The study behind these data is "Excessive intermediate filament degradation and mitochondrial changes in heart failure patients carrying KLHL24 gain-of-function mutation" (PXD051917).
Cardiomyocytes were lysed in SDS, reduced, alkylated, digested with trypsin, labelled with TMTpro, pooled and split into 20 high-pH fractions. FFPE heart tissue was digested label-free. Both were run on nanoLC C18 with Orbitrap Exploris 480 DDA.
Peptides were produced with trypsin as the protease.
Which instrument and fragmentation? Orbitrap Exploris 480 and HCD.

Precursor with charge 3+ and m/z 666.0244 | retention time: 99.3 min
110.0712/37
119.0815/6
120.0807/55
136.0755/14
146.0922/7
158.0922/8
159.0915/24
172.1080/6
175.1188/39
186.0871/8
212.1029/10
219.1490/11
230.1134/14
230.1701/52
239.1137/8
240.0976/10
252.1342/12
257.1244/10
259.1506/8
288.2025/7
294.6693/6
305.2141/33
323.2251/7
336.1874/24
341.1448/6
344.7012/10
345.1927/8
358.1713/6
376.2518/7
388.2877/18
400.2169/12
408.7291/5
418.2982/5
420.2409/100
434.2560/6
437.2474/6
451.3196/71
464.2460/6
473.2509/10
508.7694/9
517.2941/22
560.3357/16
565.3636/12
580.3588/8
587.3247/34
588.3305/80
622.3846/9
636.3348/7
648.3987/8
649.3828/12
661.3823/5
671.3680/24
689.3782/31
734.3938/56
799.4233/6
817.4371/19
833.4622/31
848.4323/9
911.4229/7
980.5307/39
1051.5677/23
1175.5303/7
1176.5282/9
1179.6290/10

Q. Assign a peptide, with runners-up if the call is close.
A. (tmtpro)-DPATQQAFVFGQNLR
P(correct): 99%

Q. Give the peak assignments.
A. imm. F (120.0807) | y1-NH3 (158.0922) | y1 (175.1188) | internal GQ (186.0871) | internal TQ-H2O (212.1029) | internal TQ (230.1134) | internal QQ (257.1244) | y2 (288.2025) | cleaved tag (305.2141) | internal TQQ (358.1713) | b1 (420.2409) | b2 (517.2941) | a3 (560.3357) | y5 (587.3247) | b3 (588.3305) | a4 (661.3823) | b4-H2O (671.3680) | b4 (689.3782) | y6 (734.3938) | b5-H2O (799.4233) | b5 (817.4371) | y7 (833.4622) | y8 (980.5307) | y9 (1051.5677) | y10 (1179.6290)

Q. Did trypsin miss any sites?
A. There are none.

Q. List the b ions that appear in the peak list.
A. b1, b2, b3, b4 and b5.

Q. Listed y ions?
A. y1, y2, y5, y6, y7, y8, y9 and y10.

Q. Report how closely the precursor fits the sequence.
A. Expected m/z 666.0239; deviation +0.8 ppm.